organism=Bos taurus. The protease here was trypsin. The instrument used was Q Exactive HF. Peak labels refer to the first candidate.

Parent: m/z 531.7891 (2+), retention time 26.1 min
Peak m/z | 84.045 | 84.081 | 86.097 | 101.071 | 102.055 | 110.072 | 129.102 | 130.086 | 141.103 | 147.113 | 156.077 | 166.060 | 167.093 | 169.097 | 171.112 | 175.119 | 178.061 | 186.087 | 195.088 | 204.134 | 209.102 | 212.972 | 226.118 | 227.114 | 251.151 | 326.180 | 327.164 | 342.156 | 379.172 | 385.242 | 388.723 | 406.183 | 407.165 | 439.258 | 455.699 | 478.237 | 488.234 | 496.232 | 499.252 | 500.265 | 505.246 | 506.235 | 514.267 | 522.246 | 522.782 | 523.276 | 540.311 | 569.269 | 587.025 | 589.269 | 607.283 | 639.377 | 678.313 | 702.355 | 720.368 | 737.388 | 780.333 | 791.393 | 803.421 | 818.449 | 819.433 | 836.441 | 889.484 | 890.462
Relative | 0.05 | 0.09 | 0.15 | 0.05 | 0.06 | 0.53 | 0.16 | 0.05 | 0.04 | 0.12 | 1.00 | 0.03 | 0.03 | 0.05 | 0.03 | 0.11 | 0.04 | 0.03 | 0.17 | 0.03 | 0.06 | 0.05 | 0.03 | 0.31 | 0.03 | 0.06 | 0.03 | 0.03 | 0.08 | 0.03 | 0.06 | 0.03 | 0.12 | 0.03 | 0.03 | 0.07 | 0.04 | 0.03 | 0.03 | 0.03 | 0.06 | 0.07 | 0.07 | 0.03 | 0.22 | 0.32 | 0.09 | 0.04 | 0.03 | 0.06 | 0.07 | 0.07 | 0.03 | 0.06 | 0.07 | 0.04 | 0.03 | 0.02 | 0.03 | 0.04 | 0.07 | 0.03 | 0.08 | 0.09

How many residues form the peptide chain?
10 residues long.

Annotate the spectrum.
y1 (156.08), y2 (227.11), y3 (326.18), y4 (439.26), y5 (540.31), y6 (639.38), y7 2+ (388.72), b2 (186.09), b7 (737.39), b8 (836.44), y2-H2O (209.10), b4-H2O (406.18), b4-NH3 (407.17), b5-H2O (505.25), b5-NH3 (506.24), b6-NH3 (607.28), b7-NH3 (720.37), b8-H2O (818.45), b8-NH3 (819.43), b9-H2O (889.48), b9-NH3 (890.46), a1 (101.07), prec-H2O 2+ (522.78), prec-NH3 2+ (523.28), VA internal (171.11), TIVA internal (385.24), immonium Q-NH3 (84.05), immonium L/I (86.10), immonium H (110.07)

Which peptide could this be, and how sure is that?
#1 QGTHVTIVAH (almost certain, 99%)

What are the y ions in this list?
y1, y2, y3, y4, y5, y6 and y7.